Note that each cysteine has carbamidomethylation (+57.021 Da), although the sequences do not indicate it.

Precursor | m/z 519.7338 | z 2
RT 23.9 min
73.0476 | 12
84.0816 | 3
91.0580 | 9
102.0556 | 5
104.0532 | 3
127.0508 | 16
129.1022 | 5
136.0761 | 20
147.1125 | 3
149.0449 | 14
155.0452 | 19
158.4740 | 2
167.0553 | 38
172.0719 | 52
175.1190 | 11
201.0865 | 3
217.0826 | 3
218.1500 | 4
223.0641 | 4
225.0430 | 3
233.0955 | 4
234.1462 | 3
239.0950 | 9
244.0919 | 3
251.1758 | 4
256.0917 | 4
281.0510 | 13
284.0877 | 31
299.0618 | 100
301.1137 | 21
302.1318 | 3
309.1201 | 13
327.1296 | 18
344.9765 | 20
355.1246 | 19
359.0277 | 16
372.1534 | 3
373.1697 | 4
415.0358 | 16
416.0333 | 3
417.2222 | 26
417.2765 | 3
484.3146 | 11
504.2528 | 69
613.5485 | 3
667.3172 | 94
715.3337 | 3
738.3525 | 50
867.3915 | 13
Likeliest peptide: GNEAYSGNAR - 99%
Molecular formula: C41H63N15O17
Precursor error: +0.4 ppm
Explained intensity: 54%
Bonds covered: 6 of 9
Source protein: Rho GTPase-activating protein 21 (Arhgap21, Q6DFV3)
Location: 181-190
Taxon: Mus musculus
Neutral mass: 1037.453 Da
Order not fixed by the main ion series: G1-N2, G7-A9
What each peak is:
102.0556: E immonium
136.0761: Y immonium
155.0452: b2-NH3
172.0719: b2
175.1190: y1
201.0865: int. EA
244.0919: int. NE
284.0877: b3-NH3
301.1137: b3
355.1246: b4-NH3
372.1534: b4
417.2222: y4
504.2528: y5
667.3172: y6
738.3525: y7
867.3915: y8

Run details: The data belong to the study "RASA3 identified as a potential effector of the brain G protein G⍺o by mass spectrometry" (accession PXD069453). Species: Mus musculus. Recorded for this sample: material: whole brain lysate immunoprecipitate; treatment: control IgG IP; extract: gel plug in-gel tryptic digest. Protease for the digest: trypsin. Instrument used: Q Exactive Plus.